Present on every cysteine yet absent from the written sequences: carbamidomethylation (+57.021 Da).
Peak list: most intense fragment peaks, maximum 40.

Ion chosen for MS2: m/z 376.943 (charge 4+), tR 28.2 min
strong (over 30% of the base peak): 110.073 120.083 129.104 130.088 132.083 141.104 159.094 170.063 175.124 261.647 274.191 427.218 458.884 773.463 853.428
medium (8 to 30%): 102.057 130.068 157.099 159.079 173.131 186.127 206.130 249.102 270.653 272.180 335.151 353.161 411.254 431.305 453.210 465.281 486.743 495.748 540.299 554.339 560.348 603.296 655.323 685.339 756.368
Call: IWSQHPTDEHVR
How sure: near certain
Alternatives: none found
Chemical formula: C66H97N21O20 | Theoretical neutral mass: 1503.7219 Da | Backbone bonds with an ion: 9 of 11 | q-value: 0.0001 | Measured neutral mass: 1503.743 Da | Order not shown by the fragments: I1-W2, S3-Q4
Ion assignments:
- y1 +R, 175.124
- y2 +V, 274.191
- y3 +H, 411.254
- y3 2+, 206.130
- y4 +E, 540.299
- y4 2+, 270.653
- y5 +D, 655.323
- y6 +T, 756.368
- y7 +P, 853.428
- y7 2+, 427.218
- y8 2+ +H, 495.748
- y10 2+ +SQ, 603.296
- y4-H2O 2+, 261.647
- y8-H2O 2+, 486.743
- a2, 272.180
- SQH-H2O internal, 335.151
- SQH internal, 353.161
- immonium E, 102.057
- immonium H, 110.073
- immonium W, 159.094

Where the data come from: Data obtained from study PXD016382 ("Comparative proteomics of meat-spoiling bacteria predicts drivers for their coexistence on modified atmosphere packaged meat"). The sample: material: bacterial cells; medium: meat simulation medium; time: exponential growth phase. The peptides come from proteins digested with trypsin. Fragment spectra were generated by HCD and measured on Q Exactive HF-X.